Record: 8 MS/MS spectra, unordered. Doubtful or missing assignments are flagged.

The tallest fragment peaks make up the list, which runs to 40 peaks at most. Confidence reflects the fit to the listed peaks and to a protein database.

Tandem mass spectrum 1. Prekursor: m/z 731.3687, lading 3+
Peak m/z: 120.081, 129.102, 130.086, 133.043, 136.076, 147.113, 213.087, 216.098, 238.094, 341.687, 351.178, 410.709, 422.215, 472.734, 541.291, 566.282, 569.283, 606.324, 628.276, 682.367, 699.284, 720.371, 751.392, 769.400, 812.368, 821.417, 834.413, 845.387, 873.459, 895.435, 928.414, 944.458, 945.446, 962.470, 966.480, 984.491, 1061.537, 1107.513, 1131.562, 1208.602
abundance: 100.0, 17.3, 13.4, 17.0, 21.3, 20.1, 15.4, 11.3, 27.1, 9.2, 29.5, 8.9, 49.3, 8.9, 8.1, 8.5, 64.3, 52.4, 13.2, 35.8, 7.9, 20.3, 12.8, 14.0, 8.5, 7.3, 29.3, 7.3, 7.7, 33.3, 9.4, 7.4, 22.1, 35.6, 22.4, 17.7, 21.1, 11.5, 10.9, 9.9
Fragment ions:
120.081,immonium F
129.102,y1-18
130.086,y1-17
147.113,y1
216.098,internal SQ
238.094,b2
341.687,b6^2+
351.178,b3
422.215,b4
472.734,y8-18^2+
541.291,a5
566.282,b10^2+
569.283,b5
606.324,y5
682.367,b6
720.371,y6
751.392,b7-18
769.400,b7
834.413,y7
944.458,y8-18
945.446,y8-17
962.470,y8
966.480,b9-18
984.491,b9
1061.537,y9
1131.562,b10
1208.602,y10
Candidate: [+43.0058]-GHLAFLSSQFVQNNPNTFK
Match confidence: 0.85
Error: +1.5 ppm; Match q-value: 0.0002; Precursor neutral mass: 2191.084 Da

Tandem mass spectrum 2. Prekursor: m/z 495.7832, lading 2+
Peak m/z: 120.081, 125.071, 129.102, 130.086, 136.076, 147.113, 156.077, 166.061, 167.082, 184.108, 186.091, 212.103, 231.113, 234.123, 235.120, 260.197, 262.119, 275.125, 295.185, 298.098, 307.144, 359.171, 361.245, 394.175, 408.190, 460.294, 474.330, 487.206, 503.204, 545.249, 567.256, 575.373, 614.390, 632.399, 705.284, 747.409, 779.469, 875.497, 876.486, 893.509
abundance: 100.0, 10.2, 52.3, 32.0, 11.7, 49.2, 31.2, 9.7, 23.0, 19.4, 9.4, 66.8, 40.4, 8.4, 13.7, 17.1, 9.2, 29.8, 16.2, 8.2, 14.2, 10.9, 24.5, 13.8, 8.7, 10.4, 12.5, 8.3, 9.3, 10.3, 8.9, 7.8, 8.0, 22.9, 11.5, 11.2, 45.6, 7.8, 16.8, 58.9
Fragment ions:
120.081,immonium F
129.102,y1-18
130.086,y1-17
147.113,y1
184.108,a2
212.103,b2
234.123,internal NF-28
260.197,y2
262.119,internal NF
359.171,b3
361.245,y3
474.330,y4
575.373,y5
614.390,y6-18
632.399,y6
779.469,y7
875.497,y8-18
876.486,y8-17
893.509,y8
Candidate: PNFGTLTLK
Match confidence: 0.99
Error: -2.8 ppm; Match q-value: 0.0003; Precursor neutral mass: 989.552 Da

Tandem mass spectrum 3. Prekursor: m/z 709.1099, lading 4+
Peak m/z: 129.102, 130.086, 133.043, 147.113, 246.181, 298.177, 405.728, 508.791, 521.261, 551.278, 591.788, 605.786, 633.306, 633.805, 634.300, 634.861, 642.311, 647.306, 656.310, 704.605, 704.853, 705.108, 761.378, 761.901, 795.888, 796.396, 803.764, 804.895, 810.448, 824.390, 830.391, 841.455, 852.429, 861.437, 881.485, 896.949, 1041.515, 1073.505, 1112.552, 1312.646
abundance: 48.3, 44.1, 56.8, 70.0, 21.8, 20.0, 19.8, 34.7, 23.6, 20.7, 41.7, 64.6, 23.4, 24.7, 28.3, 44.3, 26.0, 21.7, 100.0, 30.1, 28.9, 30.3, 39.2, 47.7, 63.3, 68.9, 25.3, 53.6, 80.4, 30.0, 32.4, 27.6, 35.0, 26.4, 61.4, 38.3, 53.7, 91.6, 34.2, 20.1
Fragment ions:
129.102,y1-18
130.086,y1-17
133.043,immonium C(cam)
147.113,y1
246.181,y2
298.177,internal PLS
405.728,y8^2+
521.261,y10^2+
605.786,b11^2+
647.306,b12-18^2+
656.310,b12^2+
704.605,prec-18^4+
704.853,prec-17^4+
705.108,prec-17^4+ 13C
761.378,b14^2+
761.901,y15^2+
795.888,b15-18^2+
796.396,b15-18^2+ 13C
804.895,b15^2+
810.448,y8
830.391,b24^3+
852.429,b16-18^2+
861.437,b16^2+
881.485,y9
896.949,b17^2+
1041.515,y10
1073.505,b10
1112.552,y11
Candidate: DVNRMTALGDHTPLSLAC[+57.0215]AGGHVDVVK
Match confidence: 0.90
Error: +3.3 ppm; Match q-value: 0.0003; Precursor neutral mass: 2832.410 Da

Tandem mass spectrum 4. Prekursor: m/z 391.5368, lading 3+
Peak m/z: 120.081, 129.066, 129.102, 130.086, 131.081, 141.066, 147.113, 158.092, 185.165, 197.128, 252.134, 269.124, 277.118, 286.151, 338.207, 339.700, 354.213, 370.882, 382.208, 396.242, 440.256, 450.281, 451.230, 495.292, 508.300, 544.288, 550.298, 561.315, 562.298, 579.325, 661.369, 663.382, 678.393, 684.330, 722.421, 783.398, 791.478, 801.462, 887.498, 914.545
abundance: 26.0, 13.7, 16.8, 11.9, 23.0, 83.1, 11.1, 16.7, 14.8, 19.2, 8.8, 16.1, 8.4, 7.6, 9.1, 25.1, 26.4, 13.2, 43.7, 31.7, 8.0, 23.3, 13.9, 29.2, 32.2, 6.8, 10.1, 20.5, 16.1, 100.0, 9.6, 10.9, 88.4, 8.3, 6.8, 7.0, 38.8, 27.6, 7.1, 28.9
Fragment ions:
120.081,immonium F
129.102,y1-18
130.086,y1-17
147.113,y1
684.330,y5
783.398,y6
Candidate: LFEVVDEH[+57.0215]K
Match confidence: 0.25
Could also be: LFEVVDE[+57.0215]HK 0.10
The fragments leave the site open.
Precursor neutral mass: 1171.589 Da

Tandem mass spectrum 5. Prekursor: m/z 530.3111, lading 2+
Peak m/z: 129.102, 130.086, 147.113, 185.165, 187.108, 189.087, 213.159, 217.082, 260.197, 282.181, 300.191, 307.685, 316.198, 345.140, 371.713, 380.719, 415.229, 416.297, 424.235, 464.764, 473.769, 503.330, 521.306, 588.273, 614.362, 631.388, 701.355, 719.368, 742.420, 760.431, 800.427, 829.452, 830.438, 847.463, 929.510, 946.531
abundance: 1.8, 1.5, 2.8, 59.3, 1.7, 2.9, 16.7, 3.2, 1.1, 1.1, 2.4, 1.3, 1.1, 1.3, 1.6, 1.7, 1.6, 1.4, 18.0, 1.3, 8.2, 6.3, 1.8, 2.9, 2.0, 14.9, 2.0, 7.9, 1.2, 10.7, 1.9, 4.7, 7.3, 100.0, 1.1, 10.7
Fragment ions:
129.102,y1-18
130.086,y1-17
147.113,y1
185.165,a2
187.108,internal VS
189.087,internal SE-28
213.159,b2
217.082,internal SE
260.197,y2
282.181,b3-18
300.191,b3
307.685,y5-17^2+
316.198,y5^2+
345.140,internal SEQ
371.713,y6-18^2+
380.719,y6^2+
415.229,y7-18^2+
416.297,y3
424.235,y7^2+
464.764,y8-18^2+
473.769,y8^2+
503.330,y4
521.306,prec-18^2+
614.362,y5-17
631.388,y5
742.420,y6-18
760.431,y6
800.427,b7
829.452,y7-18
830.438,y7-17
847.463,y7
929.510,y8-17
946.531,y8
Candidate: LVSEQSRLK
Match confidence: 0.99
Error: -0.7 ppm; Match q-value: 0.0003; Precursor neutral mass: 1058.608 Da

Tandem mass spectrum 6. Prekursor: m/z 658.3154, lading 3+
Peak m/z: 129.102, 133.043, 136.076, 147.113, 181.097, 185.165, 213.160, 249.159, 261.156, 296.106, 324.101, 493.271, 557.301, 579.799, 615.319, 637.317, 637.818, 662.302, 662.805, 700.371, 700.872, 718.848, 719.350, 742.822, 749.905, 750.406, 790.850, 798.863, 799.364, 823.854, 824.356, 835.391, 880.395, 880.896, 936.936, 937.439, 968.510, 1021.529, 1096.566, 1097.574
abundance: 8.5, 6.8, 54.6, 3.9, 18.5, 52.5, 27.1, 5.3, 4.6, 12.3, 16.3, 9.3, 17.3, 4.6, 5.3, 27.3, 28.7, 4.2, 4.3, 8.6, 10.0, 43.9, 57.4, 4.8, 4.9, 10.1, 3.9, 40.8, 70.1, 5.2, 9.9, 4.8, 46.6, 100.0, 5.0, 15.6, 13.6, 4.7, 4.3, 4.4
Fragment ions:
133.043,immonium C(cam)
136.076,immonium Y
185.165,a2
213.160,b2
296.106,internal YC[+57.0215]-28
324.101,internal YC[+57.0215]
493.271,y8^2+
557.301,y10^2+
637.317,y11^2+
637.818,y11^2+ 13C
718.848,y12^2+
719.350,y12^2+ 13C
798.863,y13^2+
799.364,y13^2+ 13C
880.395,y14^2+
880.896,y14^2+ 13C
936.936,y15^2+
937.439,y15^2+ 13C
968.510,y8-17
1096.566,y10-17
1097.574,y10-17 13C
Candidate: VLYC[+57.0215]YC[+57.0215]GAPNC[+57.0215]RGRLL isolated at M+1
Match confidence: 0.90
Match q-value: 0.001; Precursor neutral mass: 1971.924 Da (M+1 peak)

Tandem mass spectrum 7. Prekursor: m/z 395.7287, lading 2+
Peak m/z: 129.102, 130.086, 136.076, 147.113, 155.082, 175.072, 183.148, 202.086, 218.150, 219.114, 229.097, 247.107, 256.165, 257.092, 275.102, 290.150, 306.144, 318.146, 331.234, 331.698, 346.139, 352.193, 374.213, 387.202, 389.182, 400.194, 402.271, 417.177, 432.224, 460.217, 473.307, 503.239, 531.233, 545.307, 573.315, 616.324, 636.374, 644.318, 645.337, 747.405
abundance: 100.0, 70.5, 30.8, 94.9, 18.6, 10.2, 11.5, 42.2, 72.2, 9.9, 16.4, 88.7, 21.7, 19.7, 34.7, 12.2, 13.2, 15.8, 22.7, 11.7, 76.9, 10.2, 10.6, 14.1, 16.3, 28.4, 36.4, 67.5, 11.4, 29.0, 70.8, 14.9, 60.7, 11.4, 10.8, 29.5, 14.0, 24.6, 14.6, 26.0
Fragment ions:
129.102,y1-18
130.086,y1-17
136.076,immonium Y
147.113,y1
155.082,b2
218.150,y2
256.165,internal AAI
290.150,a3
306.144,internal YAA
318.146,b3
331.234,y3
389.182,b4
402.271,y4
432.224,a5
460.217,b5
473.307,y5
636.374,y6
Candidate: AT[-18.0106]YAAIAK
Match confidence: 0.90
Error: +5.5 ppm; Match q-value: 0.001; Precursor neutral mass: 789.443 Da

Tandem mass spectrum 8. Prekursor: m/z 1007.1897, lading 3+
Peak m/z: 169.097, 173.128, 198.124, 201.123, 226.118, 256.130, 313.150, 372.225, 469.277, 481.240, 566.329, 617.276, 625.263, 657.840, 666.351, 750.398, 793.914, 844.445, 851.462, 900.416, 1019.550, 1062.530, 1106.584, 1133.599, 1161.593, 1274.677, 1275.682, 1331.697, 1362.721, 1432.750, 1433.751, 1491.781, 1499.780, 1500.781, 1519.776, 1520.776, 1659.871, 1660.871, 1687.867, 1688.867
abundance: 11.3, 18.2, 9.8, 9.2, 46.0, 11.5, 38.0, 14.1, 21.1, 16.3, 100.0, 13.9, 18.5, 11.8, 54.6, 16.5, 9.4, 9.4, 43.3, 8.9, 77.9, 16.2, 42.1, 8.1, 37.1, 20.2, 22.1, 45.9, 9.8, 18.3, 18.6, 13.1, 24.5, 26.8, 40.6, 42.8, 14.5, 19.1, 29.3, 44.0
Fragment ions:
169.097,internal PA
173.128,a2
198.124,internal PQ-28
201.123,b2
226.118,internal PQ
256.130,internal ASP
313.150,internal PQS
372.225,y3
469.277,y4
481.240,internal PAPQS
566.329,y5
657.840,y13-17^2+
666.351,y13^2+
750.398,y15^2+
793.914,y16^2+
844.445,b8
851.462,y8
1019.550,y10
1062.530,b10
1106.584,y11
1133.599,a11
1161.593,b11
1274.677,b12
1275.682,b12 13C
1331.697,y13
1432.750,b14
1433.751,b14 13C
1491.781,a15
1499.780,y15
1500.781,y15 13C
1519.776,b15
1520.776,b15 13C
1659.871,a17
1660.871,a17 13C
1687.867,b17
1688.867,b17 13C
Candidate: TVDTIASRSMVISASPAPQSPAPSTPPPQK isolated at M+1
Match confidence: 0.90
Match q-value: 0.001; Precursor neutral mass: 3018.547 Da (M+1 peak)

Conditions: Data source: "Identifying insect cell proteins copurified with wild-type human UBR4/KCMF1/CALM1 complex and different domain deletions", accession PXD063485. The sample derives from Trichoplusia ni. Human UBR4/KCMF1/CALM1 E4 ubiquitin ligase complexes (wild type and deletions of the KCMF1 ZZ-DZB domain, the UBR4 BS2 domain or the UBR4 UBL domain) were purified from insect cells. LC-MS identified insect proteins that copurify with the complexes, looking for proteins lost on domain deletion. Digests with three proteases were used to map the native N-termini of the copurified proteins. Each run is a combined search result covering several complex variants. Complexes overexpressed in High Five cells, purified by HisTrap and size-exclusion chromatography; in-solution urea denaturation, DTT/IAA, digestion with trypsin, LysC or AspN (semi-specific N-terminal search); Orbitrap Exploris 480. The proteins were cleaved with trypsin. Setup: Orbitrap Exploris 480, HCD.